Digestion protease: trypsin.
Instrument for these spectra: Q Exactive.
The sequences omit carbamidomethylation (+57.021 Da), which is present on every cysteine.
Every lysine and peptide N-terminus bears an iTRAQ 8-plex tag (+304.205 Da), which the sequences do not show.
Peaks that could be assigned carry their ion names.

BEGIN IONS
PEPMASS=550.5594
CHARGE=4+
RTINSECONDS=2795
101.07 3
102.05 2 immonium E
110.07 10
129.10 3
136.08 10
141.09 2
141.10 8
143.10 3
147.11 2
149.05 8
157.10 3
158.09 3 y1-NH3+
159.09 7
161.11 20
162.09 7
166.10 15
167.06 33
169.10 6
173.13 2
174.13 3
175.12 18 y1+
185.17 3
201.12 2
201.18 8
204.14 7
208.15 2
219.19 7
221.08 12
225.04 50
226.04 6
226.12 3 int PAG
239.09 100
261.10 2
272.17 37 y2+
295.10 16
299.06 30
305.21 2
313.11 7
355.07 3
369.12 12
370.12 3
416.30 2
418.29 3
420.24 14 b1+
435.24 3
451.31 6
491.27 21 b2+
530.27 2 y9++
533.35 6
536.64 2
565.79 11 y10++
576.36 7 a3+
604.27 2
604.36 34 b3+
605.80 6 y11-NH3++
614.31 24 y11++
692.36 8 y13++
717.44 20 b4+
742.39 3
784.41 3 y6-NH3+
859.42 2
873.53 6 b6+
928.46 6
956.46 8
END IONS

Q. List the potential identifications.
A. DALLVGVPAGSNPFREPR - 99%

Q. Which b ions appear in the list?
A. b1, b2, b3, b4 and b6.

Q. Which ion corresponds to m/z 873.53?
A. m/z 873.53 is b6+: the first 6 residues (DALLVG), charge 1+.

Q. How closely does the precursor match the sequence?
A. Taking 550.5601 as the calculated m/z, the error equals -1.3 ppm.

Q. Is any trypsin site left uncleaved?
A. Yes; the enzyme missed 1, after R15.